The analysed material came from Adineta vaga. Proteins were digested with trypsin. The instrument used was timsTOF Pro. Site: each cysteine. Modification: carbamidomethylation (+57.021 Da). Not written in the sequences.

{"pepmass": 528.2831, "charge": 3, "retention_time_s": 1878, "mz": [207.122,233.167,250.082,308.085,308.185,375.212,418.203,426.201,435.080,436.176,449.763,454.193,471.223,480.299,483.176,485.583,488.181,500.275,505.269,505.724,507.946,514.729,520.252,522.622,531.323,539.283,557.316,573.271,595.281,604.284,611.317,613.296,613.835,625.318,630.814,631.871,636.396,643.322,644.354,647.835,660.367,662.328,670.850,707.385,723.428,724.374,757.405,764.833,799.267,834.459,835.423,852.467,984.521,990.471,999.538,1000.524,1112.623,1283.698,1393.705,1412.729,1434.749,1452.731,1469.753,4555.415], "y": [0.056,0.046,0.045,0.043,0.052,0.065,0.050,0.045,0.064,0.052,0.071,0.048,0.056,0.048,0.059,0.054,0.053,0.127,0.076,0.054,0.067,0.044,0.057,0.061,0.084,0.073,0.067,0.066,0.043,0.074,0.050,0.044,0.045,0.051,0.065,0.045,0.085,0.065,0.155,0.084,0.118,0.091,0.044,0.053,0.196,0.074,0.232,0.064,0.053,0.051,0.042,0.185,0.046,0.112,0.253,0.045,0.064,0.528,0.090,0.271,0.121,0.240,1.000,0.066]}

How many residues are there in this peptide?
The peptide is 14 residues long.

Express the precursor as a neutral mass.
1581.827 Da, calculated as (m/z − 1.00728) × 3.

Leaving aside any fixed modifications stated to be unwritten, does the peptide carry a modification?
The answer is no.

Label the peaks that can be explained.
y4	480.299
y5 +R	636.396
y6 +S	723.428
y7 +E	852.467
y8 +F	999.538
y8(2+)	500.275
y9 +L	1112.623
y10(2+) +N	613.835
y11 +G	1283.698
y12 +E	1412.729
y13 +G	1469.753
b5	471.223
y7-H2O	834.459
y13-NH3	1452.731
b5-NH3	454.193
int(FESR)	520.252

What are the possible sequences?
LGEGNLFESRPHVK, probability 99%

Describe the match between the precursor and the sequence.
+0.7 ppm, based on a calculated m/z of 528.2827.